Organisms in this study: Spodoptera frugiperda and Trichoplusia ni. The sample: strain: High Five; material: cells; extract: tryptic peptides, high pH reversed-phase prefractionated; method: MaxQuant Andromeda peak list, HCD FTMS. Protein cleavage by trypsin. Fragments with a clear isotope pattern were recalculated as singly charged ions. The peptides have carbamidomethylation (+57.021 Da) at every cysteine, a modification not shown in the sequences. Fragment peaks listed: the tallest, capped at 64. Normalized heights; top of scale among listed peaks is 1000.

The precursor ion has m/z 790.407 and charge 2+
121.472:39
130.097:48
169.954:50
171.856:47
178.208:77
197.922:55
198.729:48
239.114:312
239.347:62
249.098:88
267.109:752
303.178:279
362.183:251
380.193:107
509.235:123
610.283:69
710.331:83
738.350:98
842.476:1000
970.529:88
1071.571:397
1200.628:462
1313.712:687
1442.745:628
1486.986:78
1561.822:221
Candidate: HELETQPLTVEQR - near certain, 99%
Mods: none | Chemical formula: C67H110N20O24 | Monoisotopic mass: 1578.8002 Da | Intensity explained: 87% | Protein: Uncharacterized protein LOC113501747 (LOC113501747, A0A7E5WDM5) | Protein's organism: Trichoplusia ni
Fragment matches: 303.178 -> y2; 842.476 -> y7; 970.529 -> y8; 1071.571 -> y9; 1200.628 -> y10; 1313.712 -> y11; 1442.745 -> y12; 267.109 -> b2; 380.193 -> b3; 509.235 -> b4; 610.283 -> b5; 738.350 -> b6; 249.098 -> b2-H2O; 362.183 -> b3-H2O; 239.114 -> a2